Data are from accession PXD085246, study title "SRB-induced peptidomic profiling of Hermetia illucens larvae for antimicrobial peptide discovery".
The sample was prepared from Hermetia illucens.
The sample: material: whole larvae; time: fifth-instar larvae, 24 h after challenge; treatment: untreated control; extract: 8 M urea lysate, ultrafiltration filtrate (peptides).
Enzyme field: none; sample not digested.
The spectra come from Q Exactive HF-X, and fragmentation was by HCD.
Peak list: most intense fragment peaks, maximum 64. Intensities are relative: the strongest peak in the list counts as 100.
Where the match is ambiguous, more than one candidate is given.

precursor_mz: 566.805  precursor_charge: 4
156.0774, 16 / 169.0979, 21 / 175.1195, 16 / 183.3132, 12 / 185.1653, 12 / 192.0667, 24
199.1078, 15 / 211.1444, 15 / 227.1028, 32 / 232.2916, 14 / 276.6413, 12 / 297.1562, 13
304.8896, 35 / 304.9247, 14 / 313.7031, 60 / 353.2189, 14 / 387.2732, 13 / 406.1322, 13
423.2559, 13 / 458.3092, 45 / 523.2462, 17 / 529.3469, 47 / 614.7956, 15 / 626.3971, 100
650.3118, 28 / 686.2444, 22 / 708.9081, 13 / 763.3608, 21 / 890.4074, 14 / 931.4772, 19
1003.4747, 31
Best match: DGFHPAGAHLPQAPEIPAAIVR
Posterior probability: 0.90
Other candidates: none
Calculated monoisotopic mass: 2263.1862 Da; Bond coverage: 9 of 21; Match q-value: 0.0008; Taxon: Hermetia illucens; Order not fixed by the main ion series: D1-L10, P11-Q12, P14-E15, I20-V21
Labelled peaks: 626.3971 -> y6; 313.7031 -> y6^2+; 529.3469 -> y5; 458.3092 -> y4; 227.1028 -> PE internal; 1003.4747 -> b10; 650.3118 -> b13^2+; 169.0979 -> PA internal; 763.3608 -> b15^2+; 175.1195 -> y1; 199.1078 -> PE-CO internal; 211.1444 -> LP internal; 614.7956 -> b12^2+; 353.2189 -> IPAA internal; 387.2732 -> y3; 297.1562 -> PQA internal